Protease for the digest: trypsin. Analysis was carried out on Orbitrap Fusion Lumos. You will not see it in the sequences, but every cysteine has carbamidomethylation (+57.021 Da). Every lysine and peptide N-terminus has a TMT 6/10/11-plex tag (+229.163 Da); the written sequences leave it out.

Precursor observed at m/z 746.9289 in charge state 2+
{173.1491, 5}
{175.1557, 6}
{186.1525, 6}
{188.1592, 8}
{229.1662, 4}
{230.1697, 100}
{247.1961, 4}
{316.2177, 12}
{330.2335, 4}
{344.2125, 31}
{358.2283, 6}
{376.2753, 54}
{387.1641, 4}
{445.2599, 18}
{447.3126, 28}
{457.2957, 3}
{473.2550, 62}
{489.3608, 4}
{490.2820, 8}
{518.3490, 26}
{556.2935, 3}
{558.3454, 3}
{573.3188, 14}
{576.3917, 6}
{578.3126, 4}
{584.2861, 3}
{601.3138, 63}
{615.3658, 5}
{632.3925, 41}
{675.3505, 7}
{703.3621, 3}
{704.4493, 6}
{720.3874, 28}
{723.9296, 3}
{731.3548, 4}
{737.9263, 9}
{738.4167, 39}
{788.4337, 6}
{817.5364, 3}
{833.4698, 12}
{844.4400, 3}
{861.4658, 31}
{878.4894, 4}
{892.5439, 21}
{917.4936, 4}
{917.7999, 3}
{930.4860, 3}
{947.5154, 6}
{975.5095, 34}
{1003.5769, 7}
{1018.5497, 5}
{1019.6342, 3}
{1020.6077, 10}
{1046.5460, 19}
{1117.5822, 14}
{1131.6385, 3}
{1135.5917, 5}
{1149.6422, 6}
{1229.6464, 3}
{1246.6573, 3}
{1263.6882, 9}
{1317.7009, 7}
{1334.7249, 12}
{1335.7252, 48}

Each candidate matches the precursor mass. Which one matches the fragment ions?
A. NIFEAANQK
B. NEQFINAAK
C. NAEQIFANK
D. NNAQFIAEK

B, that is, NEQFINAAK. Matches among the b and y ions: 5 for A, 14 for B, 4 for C and 5 for D.

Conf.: 0.99
Fragment matches: cleaved tag at 230.17, a1 at 316.22, b1 at 344.21, y1 at 376.28, a2 at 445.26, y2 at 447.31, b2 at 473.26, y3 at 518.35, a3 at 573.32, b3-17 at 584.29, b3 at 601.31, y4-17 at 615.37, y4 at 632.39, b4-17 at 731.35, precursor-18(2+) at 737.93, precursor-17(2+) at 738.42, a5 at 833.47, b5-17 at 844.44, b5 at 861.47, y6 at 892.54, a6 at 947.52, b6 at 975.51, y7-17 at 1003.58, a7 at 1018.55, y7 at 1020.61, b7 at 1046.55, b8 at 1117.58, y8-18 at 1131.64, y8 at 1149.64